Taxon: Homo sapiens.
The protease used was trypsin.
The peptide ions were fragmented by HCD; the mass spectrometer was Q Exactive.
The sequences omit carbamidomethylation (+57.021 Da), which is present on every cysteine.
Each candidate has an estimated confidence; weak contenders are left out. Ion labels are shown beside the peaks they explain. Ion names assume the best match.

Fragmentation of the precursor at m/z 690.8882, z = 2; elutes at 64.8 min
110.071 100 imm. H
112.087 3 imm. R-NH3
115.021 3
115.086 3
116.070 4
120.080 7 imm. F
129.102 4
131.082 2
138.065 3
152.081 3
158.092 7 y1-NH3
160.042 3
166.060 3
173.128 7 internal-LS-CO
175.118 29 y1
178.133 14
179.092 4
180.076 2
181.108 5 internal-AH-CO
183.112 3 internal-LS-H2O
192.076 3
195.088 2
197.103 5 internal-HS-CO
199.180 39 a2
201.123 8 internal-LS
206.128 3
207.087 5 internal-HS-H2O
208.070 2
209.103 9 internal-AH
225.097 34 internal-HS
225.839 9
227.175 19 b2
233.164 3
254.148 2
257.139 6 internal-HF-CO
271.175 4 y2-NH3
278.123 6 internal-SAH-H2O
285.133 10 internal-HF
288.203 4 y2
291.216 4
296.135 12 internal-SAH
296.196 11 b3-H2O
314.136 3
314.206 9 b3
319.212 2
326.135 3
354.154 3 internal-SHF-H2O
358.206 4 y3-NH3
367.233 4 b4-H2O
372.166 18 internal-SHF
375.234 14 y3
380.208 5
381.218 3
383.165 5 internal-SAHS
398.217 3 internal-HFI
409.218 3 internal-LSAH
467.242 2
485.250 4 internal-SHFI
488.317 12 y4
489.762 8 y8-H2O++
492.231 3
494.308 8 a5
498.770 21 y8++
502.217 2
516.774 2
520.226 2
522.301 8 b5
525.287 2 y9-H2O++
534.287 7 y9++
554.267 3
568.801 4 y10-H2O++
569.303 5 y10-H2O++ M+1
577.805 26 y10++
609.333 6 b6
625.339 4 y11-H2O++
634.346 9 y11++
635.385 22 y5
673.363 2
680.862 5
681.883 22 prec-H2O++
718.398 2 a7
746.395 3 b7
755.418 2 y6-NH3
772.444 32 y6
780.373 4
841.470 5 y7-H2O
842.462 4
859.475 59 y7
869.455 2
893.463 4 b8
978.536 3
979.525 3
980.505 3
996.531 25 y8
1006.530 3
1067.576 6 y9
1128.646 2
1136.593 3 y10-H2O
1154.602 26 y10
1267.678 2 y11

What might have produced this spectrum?
LLSAHSHFISLR
Probability: 99%

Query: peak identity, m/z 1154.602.
What appears at m/z 1154.602 is y10, namely the last 10 residues (SAHSHFISLR), charge 1+.

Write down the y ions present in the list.
y1, y2, y3, y4, y5, y6, y7, y8, y9, y10 and y11.

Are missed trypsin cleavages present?
Zero.

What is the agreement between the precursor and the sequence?
From the calculated m/z, 690.8910, an error of -4.0 ppm follows.